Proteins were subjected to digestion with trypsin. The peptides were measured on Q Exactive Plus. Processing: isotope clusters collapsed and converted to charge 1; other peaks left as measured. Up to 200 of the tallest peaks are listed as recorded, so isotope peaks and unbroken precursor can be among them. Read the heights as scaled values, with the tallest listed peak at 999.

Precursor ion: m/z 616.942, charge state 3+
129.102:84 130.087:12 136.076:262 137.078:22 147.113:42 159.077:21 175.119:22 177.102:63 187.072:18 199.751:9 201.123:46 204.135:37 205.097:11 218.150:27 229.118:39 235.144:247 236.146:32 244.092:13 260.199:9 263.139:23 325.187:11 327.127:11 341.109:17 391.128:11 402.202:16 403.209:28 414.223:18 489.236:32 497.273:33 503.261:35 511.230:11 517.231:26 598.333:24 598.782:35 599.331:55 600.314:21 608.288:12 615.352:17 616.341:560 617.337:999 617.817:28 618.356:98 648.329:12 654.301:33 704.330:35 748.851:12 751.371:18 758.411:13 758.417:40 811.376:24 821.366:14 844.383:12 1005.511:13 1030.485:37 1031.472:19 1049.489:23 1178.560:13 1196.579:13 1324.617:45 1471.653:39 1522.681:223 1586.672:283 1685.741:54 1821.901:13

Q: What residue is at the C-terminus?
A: That is lysine (K).

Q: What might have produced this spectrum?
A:
* YVDM[+15.9949]QFEDDRQSTAK, 99%

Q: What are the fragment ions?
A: 1586.672 [y13], 136.076 [immonium Y], 235.144 [a2], 1522.681 [y13-CH4SO], 129.102 [y1-H2O], 1685.741 [y14], 201.123 [y2-NH3], 1324.617 [y11], 147.113 [y1], 1471.653 [y12], 598.782 [y10^2+], 654.301 [y11-NH3^2+], 236.146 [a2 13C], 403.209 [y7^2+], 218.150 [y2], 1049.489 [y9], 263.139 [b2], 137.078 [immonium Y 13C], 1031.472 [y9-H2O], 130.087 [y1-NH3], 391.128 [internal DM[+15.9949]Q]

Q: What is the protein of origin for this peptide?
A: CarboxypepD_reg-like domain-containing protein (SAMN05444388_101132, A0A1M5FW68), residues 126 to 140.